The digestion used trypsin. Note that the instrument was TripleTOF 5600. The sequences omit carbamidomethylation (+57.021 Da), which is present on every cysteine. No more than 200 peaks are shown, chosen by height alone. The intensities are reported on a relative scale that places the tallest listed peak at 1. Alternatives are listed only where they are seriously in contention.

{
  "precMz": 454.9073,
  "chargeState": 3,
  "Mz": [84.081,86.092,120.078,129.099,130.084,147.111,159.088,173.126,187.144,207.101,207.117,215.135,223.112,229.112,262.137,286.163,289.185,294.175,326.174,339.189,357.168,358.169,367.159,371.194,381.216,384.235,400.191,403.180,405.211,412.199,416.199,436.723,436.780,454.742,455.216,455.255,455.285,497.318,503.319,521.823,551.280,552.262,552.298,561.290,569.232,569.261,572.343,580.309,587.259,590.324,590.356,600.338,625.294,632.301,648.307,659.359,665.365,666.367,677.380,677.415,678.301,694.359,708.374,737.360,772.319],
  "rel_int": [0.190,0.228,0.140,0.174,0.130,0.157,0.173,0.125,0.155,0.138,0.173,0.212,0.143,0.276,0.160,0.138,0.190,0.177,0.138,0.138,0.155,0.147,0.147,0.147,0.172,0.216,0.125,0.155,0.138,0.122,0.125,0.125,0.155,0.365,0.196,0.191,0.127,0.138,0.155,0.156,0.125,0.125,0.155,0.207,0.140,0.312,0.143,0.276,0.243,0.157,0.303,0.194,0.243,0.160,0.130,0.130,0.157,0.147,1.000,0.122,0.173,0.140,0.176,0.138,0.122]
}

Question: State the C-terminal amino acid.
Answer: Lysine (K)

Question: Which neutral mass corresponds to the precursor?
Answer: 1361.700 Da, i.e. (m/z − 1.00728) × 3.

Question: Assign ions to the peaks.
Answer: y1 (147.111) | y3 (289.185) | y5 (503.319) | y6 (590.356) | y7 (677.380) | y7^2 (339.189) | b4 (403.180) | b6 (587.259) | y1-17 (130.084) | y6-18 (572.343) | y7-18 (659.359) | b6-18 (569.261) | K-17 immonium (84.081)

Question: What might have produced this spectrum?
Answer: LDSSPSVSSTLAAK
Match probability: 99%

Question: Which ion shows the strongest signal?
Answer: m/z 677.380 represents y7, namely the last 7 residues (SSTLAAK), charge 1+.

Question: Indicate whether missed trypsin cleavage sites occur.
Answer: Zero.

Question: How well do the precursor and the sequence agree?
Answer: The calculated m/z equals 454.9086; accordingly, the error equals -2.8 ppm.